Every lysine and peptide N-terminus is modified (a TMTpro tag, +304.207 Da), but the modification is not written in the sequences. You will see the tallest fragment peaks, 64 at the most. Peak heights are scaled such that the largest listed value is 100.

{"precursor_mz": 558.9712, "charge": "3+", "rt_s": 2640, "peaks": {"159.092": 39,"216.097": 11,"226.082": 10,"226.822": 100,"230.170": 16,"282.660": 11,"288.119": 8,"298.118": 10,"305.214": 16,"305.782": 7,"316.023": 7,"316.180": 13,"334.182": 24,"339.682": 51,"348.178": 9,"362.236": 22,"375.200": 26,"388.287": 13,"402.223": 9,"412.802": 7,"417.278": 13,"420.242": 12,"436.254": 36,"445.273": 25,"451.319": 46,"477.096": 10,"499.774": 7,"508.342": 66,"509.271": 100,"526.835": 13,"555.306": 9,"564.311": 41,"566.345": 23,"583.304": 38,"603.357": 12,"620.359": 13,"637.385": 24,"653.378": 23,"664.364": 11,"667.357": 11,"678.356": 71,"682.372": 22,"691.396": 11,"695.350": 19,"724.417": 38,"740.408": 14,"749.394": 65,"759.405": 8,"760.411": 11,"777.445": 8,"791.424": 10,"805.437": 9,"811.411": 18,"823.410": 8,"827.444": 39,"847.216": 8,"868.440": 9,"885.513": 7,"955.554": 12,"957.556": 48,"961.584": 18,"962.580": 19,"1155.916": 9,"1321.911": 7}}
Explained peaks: tag ion at 305.21; b1+ at 436.25; y1+ at 451.32; b2+ at 564.31; y2+ at 566.35; y3+ at 653.38; b3+ at 678.36; y4+ at 740.41; b4+ at 749.39; y5+ at 827.44
Candidates:
* MQNAVSSSDK (0.99)
Chemical formula: C57[13C]14H121N15[15N]4O24S | Mass error: +0.8 ppm | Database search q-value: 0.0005 | Protein: Cation efflux system protein (Bd0368, Q6MQU1) | Organism: Bdellovibrio bacteriovorus | Neutral mass: 1673.892 Da | Residues whose order the peaks leave open: none
Likely also present: GM[+15.9949]WQQSEGK/3 at m/z 558.96, with y2+ at 508.34; b2+ at 509.27; y3+ at 637.39; b3+ at 695.35; y4+ at 724.42; b4+ at 823.41

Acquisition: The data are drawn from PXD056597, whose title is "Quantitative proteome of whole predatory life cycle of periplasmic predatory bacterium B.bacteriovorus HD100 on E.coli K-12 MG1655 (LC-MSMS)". Organism of origin: Bdellovibrio bacteriovorus HD100. Experimental condition: strain: HD100 and K-12 MG1655; material: cell pellet; genotype: wild type; medium: Ca/HEPES buffer. The peptides result from digestion with trypsin. Instrument = Orbitrap Fusion Lumos.